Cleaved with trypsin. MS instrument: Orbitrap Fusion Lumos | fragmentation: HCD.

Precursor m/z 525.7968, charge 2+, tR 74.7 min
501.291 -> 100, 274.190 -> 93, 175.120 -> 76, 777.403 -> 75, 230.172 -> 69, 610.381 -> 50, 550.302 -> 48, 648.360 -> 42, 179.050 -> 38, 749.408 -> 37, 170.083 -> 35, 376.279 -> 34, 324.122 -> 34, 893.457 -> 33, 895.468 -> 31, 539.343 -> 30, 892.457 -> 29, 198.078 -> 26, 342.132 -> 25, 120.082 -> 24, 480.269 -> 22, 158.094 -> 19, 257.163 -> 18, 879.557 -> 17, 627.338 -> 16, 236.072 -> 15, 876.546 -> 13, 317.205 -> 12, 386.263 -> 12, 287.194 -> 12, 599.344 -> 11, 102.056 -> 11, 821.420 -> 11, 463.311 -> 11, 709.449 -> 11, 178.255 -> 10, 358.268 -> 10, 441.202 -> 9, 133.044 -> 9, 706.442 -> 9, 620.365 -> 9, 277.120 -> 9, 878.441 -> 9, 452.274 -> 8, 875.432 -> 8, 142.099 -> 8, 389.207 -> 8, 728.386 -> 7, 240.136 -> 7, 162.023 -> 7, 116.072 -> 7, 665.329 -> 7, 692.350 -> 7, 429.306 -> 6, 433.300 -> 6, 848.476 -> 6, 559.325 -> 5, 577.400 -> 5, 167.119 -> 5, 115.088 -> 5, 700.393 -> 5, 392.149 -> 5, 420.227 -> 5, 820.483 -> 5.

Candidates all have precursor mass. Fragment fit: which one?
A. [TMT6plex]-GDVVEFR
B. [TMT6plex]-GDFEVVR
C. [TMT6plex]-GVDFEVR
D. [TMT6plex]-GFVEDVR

C, namely [TMT6plex]-GVDFEVR.

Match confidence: 99%
Labelled peaks: b3 = 501.291, y2 = 274.190, y1 = 175.120, b5 = 777.403, cleaved tag = 230.172, y4 = 550.302, b4 = 648.360, a5 = 749.408, F immonium = 120.082, y1-NH3 = 158.094, y2-NH3 = 257.163, b2 = 386.263, b1 = 287.194, E immonium = 102.056, a2 = 358.268, a4 = 620.365, y5 = 665.329, internal-DFE = 392.149